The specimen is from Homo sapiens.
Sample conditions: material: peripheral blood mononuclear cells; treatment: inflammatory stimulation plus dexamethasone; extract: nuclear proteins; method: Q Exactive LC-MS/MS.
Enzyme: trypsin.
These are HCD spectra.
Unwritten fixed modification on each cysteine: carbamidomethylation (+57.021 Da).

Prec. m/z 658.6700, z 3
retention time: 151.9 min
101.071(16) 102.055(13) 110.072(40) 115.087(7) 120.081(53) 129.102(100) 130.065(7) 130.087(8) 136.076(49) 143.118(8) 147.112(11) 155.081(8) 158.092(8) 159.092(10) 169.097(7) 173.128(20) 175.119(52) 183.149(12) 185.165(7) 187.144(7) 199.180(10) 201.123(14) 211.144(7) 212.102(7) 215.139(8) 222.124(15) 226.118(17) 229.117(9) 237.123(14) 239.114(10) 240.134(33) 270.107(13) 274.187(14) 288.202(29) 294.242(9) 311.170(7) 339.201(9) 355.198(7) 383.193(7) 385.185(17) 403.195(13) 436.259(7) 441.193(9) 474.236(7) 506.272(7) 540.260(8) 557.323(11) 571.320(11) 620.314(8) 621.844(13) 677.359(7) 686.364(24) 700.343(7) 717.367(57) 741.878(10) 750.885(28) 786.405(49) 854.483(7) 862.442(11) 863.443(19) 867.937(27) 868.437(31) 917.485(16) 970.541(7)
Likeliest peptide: (-17.03)-QKYAEEELEQVREALR (99%)
Molecular formula: C85H136N24O30; Calculated monoisotopic mass: 1972.9854 Da; Error: +1.4 ppm; Backbone bonds with an ion: 9 of 15; Protein: Stromal interaction molecule 1 (STIM1, Q13586); Residues: 314-329; Protein's organism: Homo sapiens; Observed mass: 1972.988 Da; Residues whose order the peaks leave open: Q1-K2, L8-E9, Q10-A14
Assigned peaks:
  175.119 y1
  136.076 immonium Y
  786.405 y13²⁺
  240.134 b2
  868.437 y14²⁺ iso1
  288.202 y2
  750.885 y12²⁺
  867.937 y14²⁺
  686.364 y11²⁺
  385.185 b3-H2O
  101.071 immonium Q
  222.124 b2-H2O
  621.844 y10²⁺
  403.195 b3
  102.055 immonium E
  557.323 y9²⁺
  741.878 y12-H2O²⁺
  158.092 y1-NH3
  854.483 y7-NH3
  677.359 y11-H2O²⁺
  474.236 b4
  436.259 y7²⁺